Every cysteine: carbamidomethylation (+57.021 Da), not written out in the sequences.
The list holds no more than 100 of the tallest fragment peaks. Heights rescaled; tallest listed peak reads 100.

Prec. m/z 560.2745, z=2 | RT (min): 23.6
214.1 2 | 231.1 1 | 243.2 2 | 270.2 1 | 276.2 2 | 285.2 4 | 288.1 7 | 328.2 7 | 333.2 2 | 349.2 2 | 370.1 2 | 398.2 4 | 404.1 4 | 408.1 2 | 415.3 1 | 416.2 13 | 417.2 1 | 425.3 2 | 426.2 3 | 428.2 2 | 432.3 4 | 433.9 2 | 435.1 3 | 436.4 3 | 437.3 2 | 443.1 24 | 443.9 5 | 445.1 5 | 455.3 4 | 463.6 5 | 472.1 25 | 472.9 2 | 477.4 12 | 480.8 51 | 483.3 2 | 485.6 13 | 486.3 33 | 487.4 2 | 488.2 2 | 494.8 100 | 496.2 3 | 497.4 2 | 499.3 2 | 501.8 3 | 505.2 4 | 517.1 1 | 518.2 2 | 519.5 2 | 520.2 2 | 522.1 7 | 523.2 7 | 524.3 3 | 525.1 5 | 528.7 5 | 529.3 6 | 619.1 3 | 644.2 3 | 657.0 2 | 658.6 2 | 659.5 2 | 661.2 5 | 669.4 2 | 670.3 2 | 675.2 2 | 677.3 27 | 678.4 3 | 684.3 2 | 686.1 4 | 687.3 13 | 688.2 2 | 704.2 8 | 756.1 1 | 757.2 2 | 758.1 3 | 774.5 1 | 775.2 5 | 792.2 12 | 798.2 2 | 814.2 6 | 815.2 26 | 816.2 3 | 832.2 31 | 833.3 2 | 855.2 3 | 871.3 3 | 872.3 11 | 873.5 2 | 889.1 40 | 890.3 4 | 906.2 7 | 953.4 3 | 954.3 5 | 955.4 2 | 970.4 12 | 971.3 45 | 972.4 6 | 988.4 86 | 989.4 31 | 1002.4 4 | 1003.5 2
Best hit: GGVNDNFQGVL (prob. 99%)
Modified residues: none | Theoretical neutral mass: 1118.5356 Da | Matched intensity: 50% | Bond coverage: 7 of 10 | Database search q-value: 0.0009 | Organism: Homo sapiens | Neutral mass: 1118.534 Da | Specificity: one end was not made by the enzyme | Order not fixed by the main ion series: G1-V3, N6-F7
Identified fragments:
b3 214.1
y3 288.1
b4 328.2
y4-H2O 398.2
y4 416.2
y4 isotope 417.2
b5-NH3 426.2
b5 443.1
y6 677.3
y6 isotope 678.4
b7-NH3 687.3
b7-NH3 isotope 688.2
b7 704.2
y7 792.2
b8-NH3 815.2
b8-NH3 isotope 816.2
b8 832.2
b8 isotope 833.3
b9-H2O 871.3
b9-NH3 872.3
b9-NH3 isotope 873.5
b9 889.1
b9 isotope 890.3
b10-H2O 970.4
b10-NH3 971.3
b10-NH3 isotope 972.4
b10 988.4
b10 isotope 989.4

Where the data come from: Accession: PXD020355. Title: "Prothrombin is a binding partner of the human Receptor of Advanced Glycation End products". The biological source of the sample is Homo sapiens. Conditions of this sample: material: plasma; extract: pull-down eluate, SDS-PAGE gel band, trypsin and chymotrypsin in-gel digest; fraction: gel spot 27. Proteolytic enzyme: trypsin. These are CID spectra acquired on LTQ Orbitrap. Fragment tolerance: 0.5 m/z.